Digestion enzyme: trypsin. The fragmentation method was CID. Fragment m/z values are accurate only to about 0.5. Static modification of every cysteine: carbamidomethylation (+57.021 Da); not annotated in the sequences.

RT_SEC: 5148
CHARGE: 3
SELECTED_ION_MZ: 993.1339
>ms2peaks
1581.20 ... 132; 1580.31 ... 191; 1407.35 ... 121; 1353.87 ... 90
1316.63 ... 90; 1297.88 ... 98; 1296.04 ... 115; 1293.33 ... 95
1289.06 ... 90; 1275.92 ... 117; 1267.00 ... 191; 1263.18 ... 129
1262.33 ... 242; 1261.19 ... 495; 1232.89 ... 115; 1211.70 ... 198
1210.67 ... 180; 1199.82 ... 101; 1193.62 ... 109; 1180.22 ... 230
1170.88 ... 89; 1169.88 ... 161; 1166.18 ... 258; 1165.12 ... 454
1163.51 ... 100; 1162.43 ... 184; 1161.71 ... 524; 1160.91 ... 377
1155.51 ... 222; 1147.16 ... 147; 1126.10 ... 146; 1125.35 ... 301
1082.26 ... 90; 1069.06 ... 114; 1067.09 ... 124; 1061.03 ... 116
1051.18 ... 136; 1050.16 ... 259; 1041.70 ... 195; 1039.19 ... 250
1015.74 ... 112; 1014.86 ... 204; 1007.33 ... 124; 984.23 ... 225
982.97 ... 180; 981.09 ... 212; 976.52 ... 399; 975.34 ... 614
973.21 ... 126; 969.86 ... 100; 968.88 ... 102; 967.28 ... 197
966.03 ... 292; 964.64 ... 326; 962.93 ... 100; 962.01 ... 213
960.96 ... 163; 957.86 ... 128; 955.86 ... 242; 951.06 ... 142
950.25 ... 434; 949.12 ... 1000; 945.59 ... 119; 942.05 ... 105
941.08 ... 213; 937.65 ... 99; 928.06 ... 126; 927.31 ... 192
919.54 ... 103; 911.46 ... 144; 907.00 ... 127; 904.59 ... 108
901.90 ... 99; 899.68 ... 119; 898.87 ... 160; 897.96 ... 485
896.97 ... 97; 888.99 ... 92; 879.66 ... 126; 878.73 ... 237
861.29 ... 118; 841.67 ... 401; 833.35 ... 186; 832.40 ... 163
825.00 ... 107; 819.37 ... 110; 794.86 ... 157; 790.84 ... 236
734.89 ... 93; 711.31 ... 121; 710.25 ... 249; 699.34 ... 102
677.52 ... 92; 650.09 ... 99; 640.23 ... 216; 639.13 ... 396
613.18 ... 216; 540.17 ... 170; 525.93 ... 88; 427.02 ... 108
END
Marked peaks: 949.12 = y9, 1050.16 = y10, 1165.12 = y11, 1169.88 = y22(2+), 1275.92 = y24(2+), 427.02 = b6, 540.17 = b7, 639.13 = b8, 710.25 = b9, 1039.19 = b12, 677.52 = b15(2+), 790.84 = b17(2+), 841.67 = b18(2+), 907.00 = b19(2+), 964.64 = b20(2+), 1014.86 = b21(2+), 1293.33 = b26(2+), 1125.35 = y21-H2O(2+), 1160.91 = y22-H2O(2+), 897.96 = b19-H2O(2+), 640.23 = b8 M+1, 711.31 = b9 M+1, 950.25 = y9 M+1, 1051.18 = y10 M+1, 1166.18 = y11 M+1
Candidate: GGAAAVLVADDVDEALITMDTPEEDSSSAK
ID confidence: 90%
PTMs: none; Chemical formula: C123H201N31O52S; Monoisotopic mass: 2976.3758 Da; Matched intensity: 36%; Bond coverage: 12 of 29; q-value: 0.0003; Precursor neutral mass: 2976.380 Da; Residues the ladder does not order: G1-V6, D10-V12, D13-A15, P22-S26, S27-K30